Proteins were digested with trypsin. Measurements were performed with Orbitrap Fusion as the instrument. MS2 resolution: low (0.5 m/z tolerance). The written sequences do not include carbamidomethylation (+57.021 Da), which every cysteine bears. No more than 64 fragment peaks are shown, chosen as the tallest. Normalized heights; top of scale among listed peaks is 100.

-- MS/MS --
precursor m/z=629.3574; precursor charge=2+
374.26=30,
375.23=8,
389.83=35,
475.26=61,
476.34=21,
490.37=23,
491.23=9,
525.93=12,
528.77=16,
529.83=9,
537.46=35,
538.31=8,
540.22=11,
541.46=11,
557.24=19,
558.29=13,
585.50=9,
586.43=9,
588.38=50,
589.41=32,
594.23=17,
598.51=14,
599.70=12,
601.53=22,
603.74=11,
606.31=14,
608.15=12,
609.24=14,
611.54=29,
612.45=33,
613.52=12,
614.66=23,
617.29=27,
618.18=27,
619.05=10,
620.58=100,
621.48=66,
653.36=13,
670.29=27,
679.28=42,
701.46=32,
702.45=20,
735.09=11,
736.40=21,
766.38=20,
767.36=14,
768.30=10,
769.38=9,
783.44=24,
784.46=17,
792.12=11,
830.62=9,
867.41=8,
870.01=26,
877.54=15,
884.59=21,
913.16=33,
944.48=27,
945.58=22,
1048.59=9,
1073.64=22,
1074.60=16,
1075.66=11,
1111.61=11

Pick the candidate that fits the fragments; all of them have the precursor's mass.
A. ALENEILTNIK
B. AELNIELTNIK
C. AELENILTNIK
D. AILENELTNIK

A, that is, ALENEILTNIK. Matched fragment ions of the b and y series: 14 for A, 11 for B, 11 for C and 11 for D.

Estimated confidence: confident
Assignments: y(3) 374.26 | y(3)+i 375.23 | y(4) 475.26 | y(4)+i 476.34 | y(9)^2 537.46 | b(5)-NH3 540.22 | b(5) 557.24 | y(5) 588.38 | parent-H2O^2 620.58 | b(6)-NH3 653.36 | b(6) 670.29 | y(6) 701.46 | b(7)-NH3 766.38 | b(7) 783.44 | y(7) 830.62 | b(8)-NH3 867.41 | y(8) 944.48 | y(9) 1073.64 | y(9)+i 1074.60 | b(10) 1111.61